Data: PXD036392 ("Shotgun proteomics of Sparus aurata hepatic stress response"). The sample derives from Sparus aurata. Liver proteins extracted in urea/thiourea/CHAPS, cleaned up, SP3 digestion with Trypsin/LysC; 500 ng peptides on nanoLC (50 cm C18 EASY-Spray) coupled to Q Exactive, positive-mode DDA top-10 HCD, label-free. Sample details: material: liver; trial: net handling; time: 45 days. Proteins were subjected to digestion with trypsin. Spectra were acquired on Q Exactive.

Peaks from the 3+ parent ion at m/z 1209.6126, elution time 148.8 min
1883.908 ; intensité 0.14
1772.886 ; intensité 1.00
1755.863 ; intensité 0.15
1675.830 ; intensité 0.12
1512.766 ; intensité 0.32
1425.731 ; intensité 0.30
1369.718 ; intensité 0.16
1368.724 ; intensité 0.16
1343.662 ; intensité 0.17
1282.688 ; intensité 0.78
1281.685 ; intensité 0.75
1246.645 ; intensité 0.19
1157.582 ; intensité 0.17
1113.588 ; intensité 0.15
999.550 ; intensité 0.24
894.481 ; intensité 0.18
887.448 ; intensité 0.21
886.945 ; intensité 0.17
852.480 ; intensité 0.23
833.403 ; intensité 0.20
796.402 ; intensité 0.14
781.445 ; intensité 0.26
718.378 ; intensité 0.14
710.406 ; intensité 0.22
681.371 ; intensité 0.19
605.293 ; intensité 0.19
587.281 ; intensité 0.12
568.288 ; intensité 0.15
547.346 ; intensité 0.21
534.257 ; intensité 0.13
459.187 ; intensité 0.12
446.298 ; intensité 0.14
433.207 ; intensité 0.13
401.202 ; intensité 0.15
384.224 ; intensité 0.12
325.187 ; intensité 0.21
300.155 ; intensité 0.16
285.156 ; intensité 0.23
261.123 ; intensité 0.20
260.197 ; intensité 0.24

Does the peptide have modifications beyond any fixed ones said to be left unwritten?
No.

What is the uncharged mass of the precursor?
The expression (m/z − 1.00728) × 3 evaluates to 3625.816 Da.

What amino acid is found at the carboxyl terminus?
That is lysine (K).

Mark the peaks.
y2 +LK: 260.197
y4 +SV: 446.298
y5 +T: 547.346
y6 +Y: 710.406
y7 +A: 781.445
y8 +A: 852.480
y9 +F: 999.550
y10 +N: 1113.588
y12 +PA: 1281.685
y13 +S: 1368.724
y14 +G: 1425.731
y15 +S: 1512.766
y16 +Y: 1675.830
y17 +P: 1772.886
y17^2: 886.945
b3 +ALD: 300.155
b4 +T: 401.202
b6 +FG: 605.293
b7 +L: 718.378
b8 +D: 833.403
b11 +PNL: 1157.582
b12 +W: 1343.662
y17-17: 1755.863
y18-17: 1883.908
b6-18: 587.281
PY internal: 261.123
GIN internal: 285.156
PNL internal: 325.187
GINV internal: 384.224
FGLD internal: 433.207
PNLWG internal: 568.288
PNLWGI internal: 681.371
y17^2+i: 887.448
y12+i: 1282.688
y13+i: 1369.718

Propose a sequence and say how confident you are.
{"ALDTFGLDPNLWGINVQPYSGSPANFAAYTSVLK": "confident"}